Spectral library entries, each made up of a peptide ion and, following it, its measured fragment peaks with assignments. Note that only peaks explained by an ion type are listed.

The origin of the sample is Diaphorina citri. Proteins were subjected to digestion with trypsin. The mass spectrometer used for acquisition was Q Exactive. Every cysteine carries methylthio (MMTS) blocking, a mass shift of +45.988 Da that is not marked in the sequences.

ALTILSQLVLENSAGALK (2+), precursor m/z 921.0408
129.102:451 <y1-H2O>
130.086:168 <y1-NH3>
147.113:313 <y1>
157.134:254 <a2>
159.077:205 <int SA>
173.128:161 <int LS-CO>
185.128:343 <b2>
187.144:373 <int LT-CO>
197.128:154 <int LT-H2O>
201.123:268 <int LS>
215.139:277 <int LT>
216.097:203 <int SQ>
227.175:181 <int IL>
242.150:160 <int QL>
260.198:213 <y2>
268.165:999 <b3-H2O>
286.176:565 <b3>
329.184:175 <int LSQ>
371.266:180 <a4>
381.249:627 <b4-H2O>
388.255:214 <y4>
399.259:383 <b4>
459.289:160 <y5>
512.348:201 <b5>
546.326:225 <y6>
660.370:296 <y7>
789.408:345 <y8>
902.498:630 <y9>
1001.557:635 <y10>
1114.645:291 <y11>
1115.650:342 <y11 iso1>
1242.686:203 <y12>
1329.741:293 <y13>
Est. probability: 99%

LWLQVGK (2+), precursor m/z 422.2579
72.081:120 <V immonium>
84.081:94 <K-NH3 immonium>
86.097:999 <L/I immonium>
129.102:154 <y1-H2O>
159.092:144 <W immonium>
204.135:98 <y2>
242.150:121 <int LQ>
272.175:184 <a2>
300.173:113 <b2>
303.203:157 <y3>
431.255:66 <y4>
544.344:140 <y5>
Est. probability: 98%